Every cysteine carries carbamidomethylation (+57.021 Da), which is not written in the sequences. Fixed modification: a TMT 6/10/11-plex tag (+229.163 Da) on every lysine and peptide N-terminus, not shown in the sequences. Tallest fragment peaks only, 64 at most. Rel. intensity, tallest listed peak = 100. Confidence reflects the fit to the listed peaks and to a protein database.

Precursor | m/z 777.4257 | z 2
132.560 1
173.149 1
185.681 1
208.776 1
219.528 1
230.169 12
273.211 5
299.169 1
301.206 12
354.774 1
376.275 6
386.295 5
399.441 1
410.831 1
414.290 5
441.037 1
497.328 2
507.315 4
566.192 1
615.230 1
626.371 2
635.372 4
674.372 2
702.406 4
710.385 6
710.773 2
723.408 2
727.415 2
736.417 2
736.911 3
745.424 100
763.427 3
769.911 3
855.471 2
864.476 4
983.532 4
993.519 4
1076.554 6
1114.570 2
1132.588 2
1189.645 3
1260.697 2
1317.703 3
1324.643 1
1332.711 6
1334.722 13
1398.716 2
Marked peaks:
230.169  whole tag
273.211  a1
301.206  b1
376.275  y1
386.295  a2
414.290  b2
497.328  b3-CH4SO
507.315  y2
626.371  b4-CH4SO
635.372  y3
727.415  b5-CH4SO
745.424  y4-H2O
763.427  y4
855.471  b6-CH4SO
864.476  y5
983.532  b7-CH4SO
993.519  y6
1076.554  y7-CH4SO
1114.570  b8-CH4SO
1189.645  y8-CH4SO
Suggested sequence: ALM[Oxidation]ETQQMK
Probability: 99%
Elemental formula: C60[13C]8H118N14[15N]2O20S2
Calculated mass: 1552.8359 Da
Precursor error: +0.6 ppm
Intensity explained: 74%
Backbone bonds with an ion: 8 of 8
Measured neutral mass: 1552.837 Da
Order taken from the database: none

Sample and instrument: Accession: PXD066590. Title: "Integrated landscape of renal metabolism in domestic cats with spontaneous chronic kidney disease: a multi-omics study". This sample is of Felis catus origin. The sample: material: kidney cortex. Digestion of the proteins employed trypsin. Mass spectrometer: Orbitrap Fusion Lumos.